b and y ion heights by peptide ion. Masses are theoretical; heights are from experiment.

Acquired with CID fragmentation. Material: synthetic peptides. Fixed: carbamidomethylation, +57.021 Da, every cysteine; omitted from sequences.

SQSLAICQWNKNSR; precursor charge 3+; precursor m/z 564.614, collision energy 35
216.0979 -- 100 "b2+",
303.1299 -- 20 "b3+",
487.2511 -- 40 "b5+",
546.7538 -- 40 "y8++",
603.2958 -- 50 "y9++",
638.8144 -- 100 "y10++",
695.3564 -- 260 "y11++",
738.8724 -- 999 "y12++"

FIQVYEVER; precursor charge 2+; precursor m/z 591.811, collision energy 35
175.1190 -- 20 "y1+",
261.1598 -- 320 "b2+",
304.1616 -- 210 "y2+",
348.1716 -- 20 "y5++",
389.2183 -- 629 "b3+",
397.7058 -- 20 "y6++",
403.2299 -- 170 "y3+",
461.7351 -- 819 "y7++",
488.2867 -- 410 "b4+",
518.2771 -- 120 "y8++",
532.2725 -- 470 "y4+",
651.3501 -- 190 "b5+",
695.3359 -- 739 "y5+",
780.3926 -- 110 "b6+",
794.4043 -- 679 "y6+",
879.4611 -- 100 "b7+",
922.4629 -- 999 "y7+",
1008.5037 -- 80 "b8+"

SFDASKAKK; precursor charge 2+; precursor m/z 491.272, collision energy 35
147.1128 -- 130 "y1+",
235.1077 -- 370 "b2+",
275.2078 -- 60 "y2+",
316.7081 -- 60 "y6++",
346.2449 -- 120 "y3+",
350.1347 -- 390 "b3+",
374.2216 -- 380 "y7++",
418.2191 -- 30 "b8++",
421.1718 -- 100 "b4+",
447.7558 -- 440 "y8++",
474.3398 -- 370 "y4+",
508.2038 -- 80 "b5+",
561.3719 -- 270 "y5+",
632.4090 -- 470 "y6+",
636.2988 -- 120 "b6+",
707.3359 -- 270 "b7+",
747.4359 -- 999 "y7+",
835.4308 -- 599 "b8+",
894.5043 -- 10 "y8+"

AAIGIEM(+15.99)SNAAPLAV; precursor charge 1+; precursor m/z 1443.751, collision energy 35
655.3774 -- 20 "y7+",
702.3491 -- 30 "b7+",
789.3811 -- 20 "b8+",
889.4448 -- 20 "y9+",
903.4241 -- 90 "b9+",
974.4612 -- 290 "b10+",
1018.4874 -- 30 "y10+",
1045.4983 -- 999 "b11+",
1142.5510 -- 20 "b12+",
1188.5929 -- 30 "y12+",
1255.6351 -- 230 "b13+",
1301.6770 -- 30 "y13+",
1326.6722 -- 390 "b14+"

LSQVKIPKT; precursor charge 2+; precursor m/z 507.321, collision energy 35
201.1234 -- 60 "b2+",
229.6523 -- 20 "y4++",
248.1605 -- 30 "y2+",
329.1819 -- 80 "b3+",
335.2183 -- 20 "b6++",
343.2340 -- 30 "y6++",
345.2133 -- 220 "y3+",
383.7447 -- 40 "b7++",
407.2633 -- 180 "y7++",
428.2504 -- 160 "b4+",
447.7922 -- 999 "b8++",
450.7793 -- 180 "y8++",
458.2973 -- 190 "y4+",
556.3453 -- 60 "b5+",
586.3923 -- 130 "y5+",
669.4294 -- 350 "b6+",
685.4607 -- 110 "y6+",
766.4822 -- 130 "b7+",
813.5193 -- 70 "y7+",
894.5771 -- 120 "b8+",
900.5513 -- 20 "y8+"

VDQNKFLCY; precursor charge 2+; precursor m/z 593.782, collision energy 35
182.0812 -- 150 "y1+",
215.1026 -- 40 "b2+",
293.1532 -- 20 "b5++",
342.1118 -- 859 "y2+",
343.1612 -- 160 "b3+",
365.6833 -- 10 "y5++",
366.6874 -- 10 "b6++",
422.7047 -- 40 "y6++",
423.2294 -- 50 "b7++",
455.1959 -- 170 "y3+",
457.2041 -- 110 "b4+",
486.7340 -- 440 "y7++",
503.2448 -- 609 "b8++",
544.2475 -- 50 "y8++",
585.2991 -- 519 "b5+",
602.2643 -- 110 "y4+",
730.3593 -- 120 "y5+",
732.3675 -- 180 "b6+",
844.4022 -- 180 "y6+",
845.4516 -- 999 "b7+",
972.4608 -- 80 "y7+",
1005.4822 -- 370 "b8+",
1087.4877 -- 40 "y8+"

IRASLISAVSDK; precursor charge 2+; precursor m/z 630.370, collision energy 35
262.1397 -- 140 "y2+",
270.1924 -- 80 "b2+",
327.7185 -- 20 "b6++",
341.2296 -- 60 "b3+",
349.1718 -- 529 "y3+",
360.2003 -- 10 "y7++",
371.2345 -- 50 "b7++",
406.7531 -- 50 "b8++",
416.7424 -- 10 "y8++",
428.2616 -- 40 "b4+",
448.2402 -- 190 "y4+",
456.2873 -- 60 "b9++",
460.2584 -- 50 "y9++",
495.7769 -- 40 "y10++",
499.8033 -- 60 "b10++",
519.2773 -- 140 "y5+",
541.3456 -- 170 "b5+",
557.3168 -- 100 "b11++",
573.8275 -- 200 "y11++",
606.3093 -- 490 "y6+",
654.4297 -- 410 "b6+",
719.3934 -- 140 "y7+",
741.4617 -- 260 "b7+",
812.4988 -- 629 "b8+",
832.4775 -- 70 "y8+",
911.5673 -- 999 "b9+",
919.5095 -- 80 "y9+",
990.5466 -- 290 "y10+",
998.5993 -- 360 "b10+",
1113.6262 -- 789 "b11+"

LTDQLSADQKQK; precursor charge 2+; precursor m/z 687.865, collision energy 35
215.1390 -- 20 "b2+",
275.1714 -- 30 "y2+",
330.1660 -- 10 "b3+",
359.1981 -- 70 "y6++",
402.7141 -- 10 "y7++",
403.2664 -- 40 "y3+",
458.2245 -- 90 "b4+",
459.2562 -- 20 "y8++",
523.2855 -- 90 "y9++",
531.3250 -- 240 "y4+",
571.3086 -- 130 "b5+",
580.7990 -- 230 "y10++",
614.8120 -- 30 "b11++",
631.3228 -- 120 "y11++",
646.3519 -- 100 "y5+",
658.3406 -- 130 "b6+",
717.3890 -- 999 "y6+",
729.3777 -- 20 "b7+",
804.4210 -- 519 "y7+",
844.4047 -- 140 "b8+",
917.5051 -- 170 "y8+",
972.4633 -- 30 "b9+",
1045.5636 -- 20 "y9+",
1100.5582 -- 40 "b10+",
1160.5906 -- 50 "y10+",
1228.6168 -- 90 "b11+"

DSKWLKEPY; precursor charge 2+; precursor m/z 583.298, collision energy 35
182.0812 -- 90 "y1+",
279.1339 -- 609 "y2+",
325.1814 -- 10 "y5++",
331.1612 -- 60 "b3+",
408.1765 -- 50 "y3+",
418.2211 -- 20 "y6++",
444.2347 -- 30 "b7++",
482.2686 -- 310 "y7++",
492.7611 -- 500 "b8++",
517.2405 -- 240 "b4+",
525.7845 -- 999 "y8++",
536.2715 -- 200 "y4+",
630.3246 -- 150 "b5+",
649.3555 -- 310 "y5+",
758.4196 -- 170 "b6+",
835.4349 -- 460 "y6+",
887.4622 -- 500 "b7+",
963.5298 -- 20 "y7+",
984.5149 -- 70 "b8+"

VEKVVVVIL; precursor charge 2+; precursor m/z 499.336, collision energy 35
229.1183 -- 30 "b2+",
245.1860 -- 210 "y2+",
344.2544 -- 90 "y3+",
357.2133 -- 20 "b3+",
377.2471 -- 110 "b7++",
433.7891 -- 999 "b8++",
443.3228 -- 100 "y4+",
456.2816 -- 30 "b4+",
555.3501 -- 120 "b5+",
641.4596 -- 10 "y6+",
654.4185 -- 160 "b6+",
753.4869 -- 539 "b7+",
769.5546 -- 50 "y7+",
866.5710 -- 280 "b8+"

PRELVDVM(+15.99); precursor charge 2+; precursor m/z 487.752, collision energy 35
166.0532 -- 529 "y1+",
248.6475 -- 10 "b4++",
254.1611 -- 40 "b2+",
265.1216 -- 370 "y2+",
298.1818 -- 30 "b5++",
355.6952 -- 60 "b6++",
380.1486 -- 310 "y3+",
383.2037 -- 40 "b3+",
405.2294 -- 110 "b7++",
439.2260 -- 30 "y7++",
479.2170 -- 270 "y4+",
496.2878 -- 100 "b4+",
592.3011 -- 20 "y5+",
595.3562 -- 649 "b5+",
710.3832 -- 559 "b6+",
721.3437 -- 40 "y6+",
809.4516 -- 999 "b7+",
877.4448 -- 10 "y7+"